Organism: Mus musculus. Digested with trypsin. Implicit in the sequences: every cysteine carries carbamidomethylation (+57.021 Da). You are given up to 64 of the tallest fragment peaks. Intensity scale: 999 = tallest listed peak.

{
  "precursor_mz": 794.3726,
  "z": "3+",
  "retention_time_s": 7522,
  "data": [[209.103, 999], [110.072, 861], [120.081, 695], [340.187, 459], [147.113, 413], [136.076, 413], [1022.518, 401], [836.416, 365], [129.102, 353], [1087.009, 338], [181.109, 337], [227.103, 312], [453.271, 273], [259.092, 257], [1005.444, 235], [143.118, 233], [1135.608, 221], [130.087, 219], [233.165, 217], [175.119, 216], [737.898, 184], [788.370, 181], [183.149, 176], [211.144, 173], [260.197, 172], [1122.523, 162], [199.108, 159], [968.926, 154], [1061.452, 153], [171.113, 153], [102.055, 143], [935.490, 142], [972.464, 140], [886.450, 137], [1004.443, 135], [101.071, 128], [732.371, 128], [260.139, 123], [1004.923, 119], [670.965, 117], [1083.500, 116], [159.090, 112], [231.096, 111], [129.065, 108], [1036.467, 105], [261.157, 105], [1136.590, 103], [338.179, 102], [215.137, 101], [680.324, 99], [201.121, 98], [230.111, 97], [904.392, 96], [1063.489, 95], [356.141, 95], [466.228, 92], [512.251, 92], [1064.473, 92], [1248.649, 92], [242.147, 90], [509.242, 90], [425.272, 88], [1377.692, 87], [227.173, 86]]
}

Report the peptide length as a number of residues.
The peptide has 20 residues.

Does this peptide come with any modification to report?
No, none.

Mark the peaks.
{"immonium Q": 101.071, "immonium E": 102.055, "immonium H": 110.072, "immonium F": 120.081, "y1-H2O": 129.102, "y1-NH3": 130.087, "y1": 147.113, "a2": 181.109, "b2": 209.103, "y2": 260.197, "b5": 509.242, "prec-H2O+++": 788.370, "b15++": 904.392, "b16++": 968.926, "y16++": 972.464, "b17++": 1004.443, "y17++": 1036.467, "b18++": 1061.452, "y18++": 1087.009, "y19++": 1122.523}

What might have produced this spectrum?
HATQAFFDCLRAEMEEANIK (prob. 99%)